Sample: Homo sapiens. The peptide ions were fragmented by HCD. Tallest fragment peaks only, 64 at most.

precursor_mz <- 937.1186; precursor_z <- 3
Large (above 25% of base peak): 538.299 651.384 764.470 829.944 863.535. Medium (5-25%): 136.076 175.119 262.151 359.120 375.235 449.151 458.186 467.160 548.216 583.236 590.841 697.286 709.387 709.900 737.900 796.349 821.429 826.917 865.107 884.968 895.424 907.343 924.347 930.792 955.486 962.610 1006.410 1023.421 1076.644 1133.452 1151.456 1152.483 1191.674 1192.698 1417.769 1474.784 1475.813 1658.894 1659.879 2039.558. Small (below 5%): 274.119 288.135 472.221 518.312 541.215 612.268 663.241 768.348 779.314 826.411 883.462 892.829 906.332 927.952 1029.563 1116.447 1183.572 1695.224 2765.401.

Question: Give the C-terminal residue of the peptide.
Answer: Arginine, R.

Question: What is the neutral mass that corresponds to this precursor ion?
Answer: Multiplying (m/z − 1.00728) by 3 gives a neutral mass of 2808.334 Da.

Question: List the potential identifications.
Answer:
#1 [+42.0106]-C[+57.0215]YTVDNEVQPSGPEDNVVIIYLSR | 0.99

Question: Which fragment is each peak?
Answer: {"136.076": "imm. Y", "175.119": "y1", "262.151": "y2", "359.120": "DNE internal", "375.235": "y3", "449.151": "b3-H2O", "458.186": "VDNE internal", "467.160": "b3", "538.299": "y4", "548.216": "b4-H2O", "583.236": "PSGPED internal", "651.384": "y5", "663.241": "b5-H2O", "709.387": "y12++", "737.900": "y13++", "764.470": "y6", "821.429": "y15-NH3++", "829.944": "y15++", "863.535": "y7", "884.968": "y16-H2O++", "906.332": "b7-H2O", "924.347": "b7", "962.610": "y8", "1023.421": "b8", "1076.644": "y9", "1133.452": "b9-H2O", "1151.456": "b9", "1191.674": "y10", "1417.769": "y12", "1474.784": "y13", "1658.894": "y15"}

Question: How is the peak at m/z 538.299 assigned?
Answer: Assignment for m/z 538.299: y4, i.e. the last 4 residues (YLSR), charge 1+.

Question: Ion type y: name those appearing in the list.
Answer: y1, y2, y3, y4, y5, y6, y7, y8, y9, y10, y12, y13 and y15.

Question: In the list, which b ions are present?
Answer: b3, b7, b8 and b9.

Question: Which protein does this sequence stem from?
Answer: Immunoglobulin superfamily containing leucine-rich repeat protein (ISLR, O14498), residues 369 to 392.